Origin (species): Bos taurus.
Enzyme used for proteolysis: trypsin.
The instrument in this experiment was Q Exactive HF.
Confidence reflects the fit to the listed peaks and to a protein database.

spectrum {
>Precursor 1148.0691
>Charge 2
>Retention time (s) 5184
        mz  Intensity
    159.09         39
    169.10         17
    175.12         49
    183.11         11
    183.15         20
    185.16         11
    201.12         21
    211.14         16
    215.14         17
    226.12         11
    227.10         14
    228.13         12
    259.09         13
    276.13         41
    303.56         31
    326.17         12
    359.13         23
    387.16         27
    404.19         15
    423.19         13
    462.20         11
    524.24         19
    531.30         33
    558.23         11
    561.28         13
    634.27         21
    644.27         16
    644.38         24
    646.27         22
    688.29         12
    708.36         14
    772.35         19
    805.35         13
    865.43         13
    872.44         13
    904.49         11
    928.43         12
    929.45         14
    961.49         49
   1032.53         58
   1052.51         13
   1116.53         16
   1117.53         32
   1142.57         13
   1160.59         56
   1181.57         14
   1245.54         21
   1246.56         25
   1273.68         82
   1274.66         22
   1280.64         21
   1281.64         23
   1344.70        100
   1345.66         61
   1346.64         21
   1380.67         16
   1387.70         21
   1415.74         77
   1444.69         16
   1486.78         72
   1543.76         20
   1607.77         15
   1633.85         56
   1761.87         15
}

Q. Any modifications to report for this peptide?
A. None.

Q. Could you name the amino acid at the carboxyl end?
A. R = arginine.

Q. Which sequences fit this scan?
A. EEFQQFAAALQAGMEIGWLR
Reliability: high

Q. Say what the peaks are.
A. y12 1344.70; y11 1273.68; y13 1415.74; y14 1486.78; y9 1032.53; y15 1633.85; y10 1160.59; y8 961.49; y1 175.12; internal FQ 276.13; imm. W 159.09; y4 531.30; b10-H2O 1117.53; b11-NH3 1246.56; y5 644.38; b5-H2O 644.27; internal FQQ 404.19; b2 259.09; y10-H2O 1142.57; y16-H2O^2+ 872.44